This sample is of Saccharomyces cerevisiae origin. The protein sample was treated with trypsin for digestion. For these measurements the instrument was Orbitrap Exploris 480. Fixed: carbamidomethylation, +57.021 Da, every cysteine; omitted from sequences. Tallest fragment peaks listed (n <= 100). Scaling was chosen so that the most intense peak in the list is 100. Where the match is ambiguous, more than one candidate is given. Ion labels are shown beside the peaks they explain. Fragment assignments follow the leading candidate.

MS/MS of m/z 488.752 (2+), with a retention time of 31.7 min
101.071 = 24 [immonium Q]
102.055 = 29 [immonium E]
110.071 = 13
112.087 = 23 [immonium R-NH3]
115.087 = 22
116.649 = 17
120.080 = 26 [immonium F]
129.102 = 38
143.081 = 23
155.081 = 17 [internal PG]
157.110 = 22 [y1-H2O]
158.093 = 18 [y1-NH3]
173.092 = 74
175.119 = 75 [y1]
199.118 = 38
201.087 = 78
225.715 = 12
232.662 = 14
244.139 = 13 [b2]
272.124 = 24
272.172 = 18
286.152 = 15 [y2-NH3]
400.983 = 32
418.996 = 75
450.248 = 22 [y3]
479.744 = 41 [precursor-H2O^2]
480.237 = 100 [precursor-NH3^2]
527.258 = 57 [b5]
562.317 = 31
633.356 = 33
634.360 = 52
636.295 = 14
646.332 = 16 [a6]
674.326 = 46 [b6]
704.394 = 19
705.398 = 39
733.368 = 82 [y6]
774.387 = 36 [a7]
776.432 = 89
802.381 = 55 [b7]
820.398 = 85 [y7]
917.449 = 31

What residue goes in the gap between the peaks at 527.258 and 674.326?
gap=147.068; residue=phenylalanine (F); residue mass=147.068

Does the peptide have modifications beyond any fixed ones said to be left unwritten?
No, there is none to report.

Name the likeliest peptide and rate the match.
RSPGEFQR (confidence 99%)

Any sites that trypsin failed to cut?
n = 1; after R1.